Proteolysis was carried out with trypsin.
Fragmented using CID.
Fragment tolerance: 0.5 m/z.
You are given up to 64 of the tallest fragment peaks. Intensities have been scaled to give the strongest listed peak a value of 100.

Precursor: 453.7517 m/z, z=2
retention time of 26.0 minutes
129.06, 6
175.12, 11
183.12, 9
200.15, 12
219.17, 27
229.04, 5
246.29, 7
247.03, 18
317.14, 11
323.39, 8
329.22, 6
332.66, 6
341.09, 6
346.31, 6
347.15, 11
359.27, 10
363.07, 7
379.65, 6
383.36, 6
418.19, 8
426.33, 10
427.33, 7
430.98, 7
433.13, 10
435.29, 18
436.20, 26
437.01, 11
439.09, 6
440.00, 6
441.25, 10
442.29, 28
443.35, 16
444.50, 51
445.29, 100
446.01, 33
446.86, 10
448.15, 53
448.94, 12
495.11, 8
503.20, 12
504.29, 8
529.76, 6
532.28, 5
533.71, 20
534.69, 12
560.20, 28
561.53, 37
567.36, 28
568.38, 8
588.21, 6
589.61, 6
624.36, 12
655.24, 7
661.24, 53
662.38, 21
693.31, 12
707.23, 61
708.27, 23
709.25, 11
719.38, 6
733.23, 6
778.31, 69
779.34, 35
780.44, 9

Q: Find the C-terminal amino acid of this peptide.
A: R, arginine.

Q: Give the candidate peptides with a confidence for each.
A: KAFGWAAR (confidence 0.99)

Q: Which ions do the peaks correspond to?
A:
  175.12 y1
  183.12 b2-NH3
  200.15 b2
  229.04 y2-NH3
  317.14 y3
  329.22 b3-H2O
  347.15 b3
  444.50 precursor-H2O^2
  503.20 y4
  560.20 y5
  661.24 b6
  662.38 b6+i
  707.23 y6
  708.27 y6+i
  778.31 y7
  779.34 y7+i

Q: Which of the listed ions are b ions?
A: b2, b3 and b6.

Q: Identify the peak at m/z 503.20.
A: It is y4 at m/z 503.20: the last 4 residues (WAAR), charge 1+.

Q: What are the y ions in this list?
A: y1, y3, y4, y5, y6 and y7.

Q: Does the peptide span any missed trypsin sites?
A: 1 in total, after K1.